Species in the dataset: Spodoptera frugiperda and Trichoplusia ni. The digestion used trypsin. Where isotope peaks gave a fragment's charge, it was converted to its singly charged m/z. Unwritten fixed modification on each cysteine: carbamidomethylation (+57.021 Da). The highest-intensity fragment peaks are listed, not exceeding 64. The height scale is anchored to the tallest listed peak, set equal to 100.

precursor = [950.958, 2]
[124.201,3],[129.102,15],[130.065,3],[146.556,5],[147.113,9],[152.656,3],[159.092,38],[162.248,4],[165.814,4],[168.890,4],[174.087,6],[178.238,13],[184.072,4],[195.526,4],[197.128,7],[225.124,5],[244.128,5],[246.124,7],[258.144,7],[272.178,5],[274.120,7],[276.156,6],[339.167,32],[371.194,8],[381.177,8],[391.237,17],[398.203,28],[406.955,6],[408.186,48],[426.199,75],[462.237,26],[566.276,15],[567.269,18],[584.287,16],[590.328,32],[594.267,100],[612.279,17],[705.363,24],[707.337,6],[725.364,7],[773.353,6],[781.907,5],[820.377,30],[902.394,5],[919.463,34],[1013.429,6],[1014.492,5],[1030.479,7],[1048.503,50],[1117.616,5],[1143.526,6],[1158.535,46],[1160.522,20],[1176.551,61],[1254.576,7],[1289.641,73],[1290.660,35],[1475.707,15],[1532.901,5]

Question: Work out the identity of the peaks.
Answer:
- 129.102: y1-H2O
- 147.113: y1
- 159.092: imm. W
- 197.128: a2
- 225.124: b2
- 244.128: int DK
- 246.124: int SW-CO
- 258.144: y2-H2O
- 274.120: int SW
- 276.156: y2
- 339.167: b3
- 371.194: int LQE
- 398.203: a4
- 408.186: b4-H2O
- 426.199: b4
- 462.237: y3
- 584.287: a5
- 590.328: y4
- 594.267: b5-H2O
- 612.279: b5
- 705.363: y5
- 725.364: b6
- 820.377: y6
- 919.463: y7
- 1030.479: y8-H2O
- 1048.503: y8
- 1158.535: y9-H2O
- 1176.551: y9
- 1289.641: y10
- 1475.707: y11

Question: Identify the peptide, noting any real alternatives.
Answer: (pyro)-QINSWLQEVDDKWEK [high, 99%]